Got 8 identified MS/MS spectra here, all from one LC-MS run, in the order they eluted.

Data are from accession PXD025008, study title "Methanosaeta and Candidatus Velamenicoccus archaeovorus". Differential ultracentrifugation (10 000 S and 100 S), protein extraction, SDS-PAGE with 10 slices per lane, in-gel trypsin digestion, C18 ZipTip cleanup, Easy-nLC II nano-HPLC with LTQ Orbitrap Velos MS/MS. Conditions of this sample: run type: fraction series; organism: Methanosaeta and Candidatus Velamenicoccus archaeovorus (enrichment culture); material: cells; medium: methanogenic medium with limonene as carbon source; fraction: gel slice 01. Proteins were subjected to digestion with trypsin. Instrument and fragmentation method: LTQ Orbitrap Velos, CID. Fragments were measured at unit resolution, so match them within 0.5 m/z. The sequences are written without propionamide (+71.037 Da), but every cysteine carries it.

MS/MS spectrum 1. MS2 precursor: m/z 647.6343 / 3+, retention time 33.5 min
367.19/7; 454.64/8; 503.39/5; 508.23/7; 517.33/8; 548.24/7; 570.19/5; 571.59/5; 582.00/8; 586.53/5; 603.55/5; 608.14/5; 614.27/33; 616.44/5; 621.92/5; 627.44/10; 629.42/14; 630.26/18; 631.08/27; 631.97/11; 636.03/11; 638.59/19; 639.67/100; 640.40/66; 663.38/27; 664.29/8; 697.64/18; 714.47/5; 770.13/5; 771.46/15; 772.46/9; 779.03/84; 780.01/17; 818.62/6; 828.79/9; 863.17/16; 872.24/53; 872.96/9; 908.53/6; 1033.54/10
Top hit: TPSVYDPSWHGSGPSNPR
Conf.: very strong, 99%
Matched intensity: 69%; Cleavages seen: 10 of 17
Peak assignments:
- 639.67: y12++
- 779.03: y14++
- 872.24: y16++
- 614.27: b11++ or y17+++
- 663.38: b6
- 631.08: y12-H2O++
- 697.64: y13++
- 863.17: y16-H2O++
- 771.46: y8
- 1033.54: b9
- 627.44: y6
- 772.46: y8 isotope
- 828.79: y15++
- 582.00: y16+++
- 664.29: b6 isotope
- 454.64: y9++
- 517.33: b9++
- 548.24: b5
- 367.19: b4-H2O
- 908.53: y9
- 570.19: y5
- 714.47: y7

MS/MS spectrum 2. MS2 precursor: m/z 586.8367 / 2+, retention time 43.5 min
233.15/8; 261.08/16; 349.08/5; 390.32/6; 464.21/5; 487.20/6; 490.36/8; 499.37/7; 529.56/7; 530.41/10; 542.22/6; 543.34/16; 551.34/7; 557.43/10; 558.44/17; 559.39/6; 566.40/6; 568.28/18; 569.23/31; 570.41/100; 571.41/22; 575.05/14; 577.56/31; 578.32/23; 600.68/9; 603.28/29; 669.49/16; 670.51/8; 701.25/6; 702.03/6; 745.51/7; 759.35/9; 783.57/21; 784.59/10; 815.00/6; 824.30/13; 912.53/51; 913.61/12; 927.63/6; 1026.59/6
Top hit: IFENVPGAVVK
Conf.: very strong, 99%
Matched intensity: 60%; Cleavages seen: 7 of 10
Peak assignments:
- 570.41: y6
- 912.53: y9
- 577.56: p-H2O++
- 603.28: b5
- 571.41: y6 isotope
- 783.57: y8
- 261.08: b2
- 669.49: y7
- 913.61: y9 isotope
- 784.59: y8 isotope
- 530.41: y10++
- 233.15: a2
- 670.51: y7 isotope
- 390.32: b3
- 487.20: b4-NH3
- 1026.59: b10
- 927.63: b9

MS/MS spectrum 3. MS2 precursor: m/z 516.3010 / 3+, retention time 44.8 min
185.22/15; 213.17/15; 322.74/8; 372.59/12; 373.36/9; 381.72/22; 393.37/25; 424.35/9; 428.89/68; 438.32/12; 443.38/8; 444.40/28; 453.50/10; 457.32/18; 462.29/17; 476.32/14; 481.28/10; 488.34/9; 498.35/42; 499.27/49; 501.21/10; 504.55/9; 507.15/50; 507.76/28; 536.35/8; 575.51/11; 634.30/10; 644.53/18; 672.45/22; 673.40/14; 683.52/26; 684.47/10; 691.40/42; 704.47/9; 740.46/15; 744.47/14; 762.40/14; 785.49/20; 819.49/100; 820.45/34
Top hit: GKLYPIIAGSALTDK
Conf.: very strong, 99%
Matched intensity: 34%; Cleavages seen: 6 of 14
Peak assignments:
- 428.89: b8++
- 691.40: y7
- 393.37: b7++
- 672.45: b6
- 381.72: y8++
- 785.49: b7
- 457.32: b9++
- 462.29: b4
- 476.32: y4
- 762.40: y8
- 438.32: y9++
- 634.30: y6
- 536.35: b11++

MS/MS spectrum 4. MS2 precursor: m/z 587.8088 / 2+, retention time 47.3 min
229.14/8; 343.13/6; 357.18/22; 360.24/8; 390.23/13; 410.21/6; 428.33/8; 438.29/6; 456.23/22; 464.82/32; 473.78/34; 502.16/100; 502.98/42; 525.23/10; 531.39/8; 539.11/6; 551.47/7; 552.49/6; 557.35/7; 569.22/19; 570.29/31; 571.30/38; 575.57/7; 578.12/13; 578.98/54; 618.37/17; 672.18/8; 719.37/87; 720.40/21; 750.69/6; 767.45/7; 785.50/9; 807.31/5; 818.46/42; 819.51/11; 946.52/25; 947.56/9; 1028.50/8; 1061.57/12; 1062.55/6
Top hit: IDQVTDLGWK
Conf.: very strong, 99%
Matched intensity: 63%; Cleavages seen: 8 of 9
Peak assignments:
- 719.37: y6
- 578.98: p-H2O++
- 818.46: y7
- 473.78: y8++
- 464.82: y8-H2O++
- 946.52: y8
- 357.18: b3
- 456.23: b4
- 720.40: y6 isotope
- 618.37: y5
- 390.23: y3
- 1061.57: y9
- 819.51: y7 isotope
- 785.50: b7
- 947.56: y8 isotope
- 531.39: y9++
- 672.18: b6
- 428.33: a4
- 229.14: b2
- 360.24: y6++
- 1028.50: b9
- 557.35: b5
- 767.45: b7-H2O
- 438.29: b4-H2O
- 1062.55: y9 isotope
- 410.21: y7++

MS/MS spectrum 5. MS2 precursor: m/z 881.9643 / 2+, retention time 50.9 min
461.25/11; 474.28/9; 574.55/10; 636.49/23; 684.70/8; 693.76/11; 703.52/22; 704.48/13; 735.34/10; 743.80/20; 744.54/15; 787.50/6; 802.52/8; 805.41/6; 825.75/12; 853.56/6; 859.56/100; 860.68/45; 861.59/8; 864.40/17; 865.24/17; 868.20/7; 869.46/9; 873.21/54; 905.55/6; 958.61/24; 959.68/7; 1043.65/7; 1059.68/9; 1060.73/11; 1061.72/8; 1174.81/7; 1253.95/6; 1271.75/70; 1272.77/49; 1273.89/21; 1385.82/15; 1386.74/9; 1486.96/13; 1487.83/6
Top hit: IYTNPDTVGVELGGSLK
Conf.: very strong, 99%
Matched intensity: 79%; Cleavages seen: 12 of 16
Peak assignments:
- 859.56: y9
- 1271.75: y13
- 873.21: p-H2O++
- 1272.77: y13 isotope
- 860.68: y9 isotope
- 958.61: y10
- 636.49: y13++
- 703.52: y7
- 1385.82: y14
- 1486.96: y15
- 825.75: y16++
- 1060.73: b10
- 693.76: y14++
- 461.25: y5
- 574.55: y6
- 1386.74: y14 isotope
- 1059.68: y11
- 474.28: b4-H2O
- 684.70: y14-H2O++
- 802.52: y8
- 1061.72: b10 isotope
- 959.68: y10 isotope
- 1174.81: y12
- 1043.65: b10-NH3
- 787.50: b7-H2O
- 805.41: b7
- 1487.83: y15 isotope
- 1253.95: y13-H2O

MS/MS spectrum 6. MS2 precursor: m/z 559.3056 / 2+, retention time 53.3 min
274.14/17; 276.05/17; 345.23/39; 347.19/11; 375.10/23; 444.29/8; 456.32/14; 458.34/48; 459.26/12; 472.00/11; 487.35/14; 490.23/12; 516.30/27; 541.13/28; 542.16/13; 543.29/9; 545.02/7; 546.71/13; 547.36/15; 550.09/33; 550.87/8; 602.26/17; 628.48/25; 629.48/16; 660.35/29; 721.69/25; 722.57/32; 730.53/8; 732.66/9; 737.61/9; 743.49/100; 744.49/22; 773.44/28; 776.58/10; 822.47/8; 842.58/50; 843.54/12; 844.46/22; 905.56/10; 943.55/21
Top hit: SGMVDAVLAVR
Conf.: very strong, 99%
Matched intensity: 64%; Cleavages seen: 8 of 10
Peak assignments:
- 743.49: y7
- 842.58: y8
- 458.34: y4
- 345.23: y3
- 550.09: p-H2O++
- 660.35: b7
- 773.44: b8
- 628.48: y6
- 375.10: b4
- 744.49: y7 isotope
- 844.46: b9
- 943.55: b10
- 276.05: b3
- 274.14: y2
- 487.35: y9++
- 490.23: b5
- 459.26: y4 isotope
- 843.54: y8 isotope
- 347.19: a4

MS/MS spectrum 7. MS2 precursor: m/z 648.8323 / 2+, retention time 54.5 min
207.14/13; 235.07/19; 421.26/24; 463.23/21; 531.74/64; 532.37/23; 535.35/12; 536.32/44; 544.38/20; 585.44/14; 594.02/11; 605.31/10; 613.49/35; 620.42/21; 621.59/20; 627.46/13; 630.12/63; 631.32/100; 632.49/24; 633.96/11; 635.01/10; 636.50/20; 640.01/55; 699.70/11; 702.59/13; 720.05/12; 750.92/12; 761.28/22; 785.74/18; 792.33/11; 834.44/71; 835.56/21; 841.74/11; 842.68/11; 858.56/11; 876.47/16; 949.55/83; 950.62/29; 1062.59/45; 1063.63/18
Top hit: AYLDGQIDFVR
Conf.: very strong, 99%
Matched intensity: 64%; Cleavages seen: 6 of 10
Peak assignments:
- 631.32: b6-NH3 or y5-H2O
- 949.55: y8
- 834.44: y7
- 531.74: y9++
- 640.01: p-H2O++
- 1062.59: y9
- 536.32: y4
- 613.49: y10++
- 950.62: y8 isotope
- 421.26: y3
- 761.28: b7
- 463.23: b4
- 835.56: y7 isotope
- 235.07: b2
- 1063.63: y9 isotope
- 876.47: b8
- 207.14: a2

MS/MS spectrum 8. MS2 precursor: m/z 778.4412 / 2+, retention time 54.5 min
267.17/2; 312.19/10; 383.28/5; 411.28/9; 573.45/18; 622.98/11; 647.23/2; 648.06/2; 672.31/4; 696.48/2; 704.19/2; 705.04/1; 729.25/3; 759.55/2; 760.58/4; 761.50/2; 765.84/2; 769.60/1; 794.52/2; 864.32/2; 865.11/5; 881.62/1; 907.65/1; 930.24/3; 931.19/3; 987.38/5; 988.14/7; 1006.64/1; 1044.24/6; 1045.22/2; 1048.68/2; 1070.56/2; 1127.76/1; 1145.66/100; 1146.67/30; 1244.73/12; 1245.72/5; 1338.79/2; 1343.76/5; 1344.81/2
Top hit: VLVVPTNEELMIAK
Conf.: very strong, 99%
Matched intensity: 76%; Cleavages seen: 5 of 13
Peak assignments:
- 1145.66: y10
- 1146.67: y10 isotope
- 573.45: y10++
- 1244.73: y11
- 622.98: y11++
- 312.19: b3
- 411.28: b4
- 1343.76: y12
- 1245.72: y11 isotope
- 383.28: a4
- 672.31: y12++
- 1048.68: y9
- 1344.81: y12 isotope
- 1338.79: b12